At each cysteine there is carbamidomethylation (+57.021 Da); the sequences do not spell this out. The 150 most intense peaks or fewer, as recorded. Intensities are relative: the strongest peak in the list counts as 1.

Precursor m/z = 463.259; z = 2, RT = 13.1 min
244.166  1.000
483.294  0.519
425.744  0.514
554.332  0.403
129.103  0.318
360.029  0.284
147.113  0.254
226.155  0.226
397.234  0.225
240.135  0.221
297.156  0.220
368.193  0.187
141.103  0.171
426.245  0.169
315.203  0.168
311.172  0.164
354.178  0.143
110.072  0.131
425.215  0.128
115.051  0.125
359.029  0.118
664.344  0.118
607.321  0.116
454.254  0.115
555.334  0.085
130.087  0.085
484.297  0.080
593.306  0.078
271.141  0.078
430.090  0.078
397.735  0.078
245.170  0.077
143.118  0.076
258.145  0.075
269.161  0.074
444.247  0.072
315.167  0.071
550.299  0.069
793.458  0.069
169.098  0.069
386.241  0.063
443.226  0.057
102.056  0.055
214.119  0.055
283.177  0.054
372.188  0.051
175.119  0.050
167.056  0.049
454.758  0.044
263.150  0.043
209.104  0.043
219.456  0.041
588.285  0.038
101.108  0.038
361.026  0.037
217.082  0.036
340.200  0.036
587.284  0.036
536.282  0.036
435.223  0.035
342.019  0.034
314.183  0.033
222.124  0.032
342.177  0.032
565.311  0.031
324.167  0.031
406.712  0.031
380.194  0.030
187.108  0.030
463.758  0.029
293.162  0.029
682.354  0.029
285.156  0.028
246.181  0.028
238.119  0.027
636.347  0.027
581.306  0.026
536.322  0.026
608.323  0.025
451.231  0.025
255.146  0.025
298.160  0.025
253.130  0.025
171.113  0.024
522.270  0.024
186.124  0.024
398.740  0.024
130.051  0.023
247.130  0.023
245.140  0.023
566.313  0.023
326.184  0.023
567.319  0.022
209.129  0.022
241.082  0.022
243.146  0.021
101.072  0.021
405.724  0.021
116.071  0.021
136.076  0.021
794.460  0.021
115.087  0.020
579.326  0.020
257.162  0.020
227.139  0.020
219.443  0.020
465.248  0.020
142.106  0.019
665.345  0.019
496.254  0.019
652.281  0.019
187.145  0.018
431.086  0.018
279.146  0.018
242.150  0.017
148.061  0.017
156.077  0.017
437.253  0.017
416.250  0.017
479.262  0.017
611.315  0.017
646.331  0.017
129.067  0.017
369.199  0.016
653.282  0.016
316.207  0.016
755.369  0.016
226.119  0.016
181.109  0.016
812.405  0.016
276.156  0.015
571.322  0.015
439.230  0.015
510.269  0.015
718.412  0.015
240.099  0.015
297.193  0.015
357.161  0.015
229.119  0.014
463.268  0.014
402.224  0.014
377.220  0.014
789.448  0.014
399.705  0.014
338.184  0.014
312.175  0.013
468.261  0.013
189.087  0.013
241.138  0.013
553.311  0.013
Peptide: EK(gg)APAAPK [99%]
Modified residues: a diglycine remnant of ubiquitin on K2
Molecular formula: C40H68N12O13
Cleavages seen: 6 of 7
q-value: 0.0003
From protein: Neurexin-2 (NRXN2, Q9P2S2)
Position in protein: 1690-1697
Protein's organism: Homo sapiens
Order not shown by the fragments: E1-K2
Fragment ions:
147.113 y1
244.166 y2
315.203 y3
386.241 y4
483.294 y5
242.150 y5(2+)
554.332 y6
372.188 b2
443.226 b3
611.315 b5
682.354 b6
129.103 y1-H2O
130.087 y1-NH3
226.155 y2-H2O
227.139 y2-NH3
297.193 y3-H2O
354.178 b2-H2O
425.215 b3-H2O
522.270 b4-H2O
593.306 b5-H2O
297.156 b5-H2O(2+)
664.344 b6-H2O
102.056 a1
454.254 precursor-H2O(2+)
141.103 int. AP-CO
169.098 int. AP
240.135 int. APA
311.172 int. APAA
314.183 int. K(gg)A
101.108 imm K
142.106 int. AP-CO M+1
241.138 int. APA M+1
245.170 y2 M+1
312.175 int. APAA M+1
316.207 y3 M+1
454.758 precursor-H2O(2+) M+1
484.297 y5 M+1
555.334 y6 M+1
665.345 b6-H2O M+1

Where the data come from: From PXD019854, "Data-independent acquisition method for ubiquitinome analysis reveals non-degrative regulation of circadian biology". The sample under study is from Homo sapiens. Sample details: strain: U2OS; material: cells; treatment: MG132 (proteasome inhibitor); dose: 10 µM; time: 4 h; medium: DMEM with 10% fetal bovine serum; extract: diGly (K-ε-GG) antibody enrichment; fraction: pool P2. Protein digestion was performed with trypsin. The measurements used Q Exactive as the mass spectrometer and HCD for fragmentation.